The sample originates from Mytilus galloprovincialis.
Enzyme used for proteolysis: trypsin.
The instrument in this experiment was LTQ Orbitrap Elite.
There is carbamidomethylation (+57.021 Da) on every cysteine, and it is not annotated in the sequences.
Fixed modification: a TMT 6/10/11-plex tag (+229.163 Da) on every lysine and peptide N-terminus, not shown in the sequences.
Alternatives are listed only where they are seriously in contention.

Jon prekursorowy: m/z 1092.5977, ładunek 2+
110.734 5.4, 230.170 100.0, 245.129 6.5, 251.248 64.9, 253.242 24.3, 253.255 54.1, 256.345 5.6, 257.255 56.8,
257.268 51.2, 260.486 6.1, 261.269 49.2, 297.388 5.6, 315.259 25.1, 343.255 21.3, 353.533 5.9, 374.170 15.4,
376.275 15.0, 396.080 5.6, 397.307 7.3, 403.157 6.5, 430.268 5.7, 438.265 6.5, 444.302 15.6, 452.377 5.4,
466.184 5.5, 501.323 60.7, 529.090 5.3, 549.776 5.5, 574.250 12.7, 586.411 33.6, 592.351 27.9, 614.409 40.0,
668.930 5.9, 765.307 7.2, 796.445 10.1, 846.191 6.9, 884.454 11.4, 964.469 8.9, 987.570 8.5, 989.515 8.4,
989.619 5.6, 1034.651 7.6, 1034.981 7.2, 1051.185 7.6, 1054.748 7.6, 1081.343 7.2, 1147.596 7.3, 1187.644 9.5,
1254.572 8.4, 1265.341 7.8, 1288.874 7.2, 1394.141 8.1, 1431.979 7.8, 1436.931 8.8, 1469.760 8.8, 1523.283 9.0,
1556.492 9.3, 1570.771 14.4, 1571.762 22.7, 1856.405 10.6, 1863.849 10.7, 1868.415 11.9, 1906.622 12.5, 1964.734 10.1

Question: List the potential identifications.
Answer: ITGLPFEAELYESEK (firm)

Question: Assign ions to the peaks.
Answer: 230.170 -> intact tag | 315.259 -> a1 | 343.255 -> b1 | 374.170 -> internal-PFE | 376.275 -> y1 | 444.302 -> b2 | 501.323 -> b3 | 574.250 -> internal-PFEAE | 586.411 -> a4 | 592.351 -> y3 | 614.409 -> b4 | 884.454 -> y5 | 987.570 -> b7 | 1187.644 -> b9 | 1570.771 -> y11 | 1571.762 -> y11 13C

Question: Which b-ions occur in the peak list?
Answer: b1, b2, b3, b4, b7 and b9.

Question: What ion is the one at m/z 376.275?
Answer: m/z 376.275 is due to y1, that is, the last residue (K), charge 1+.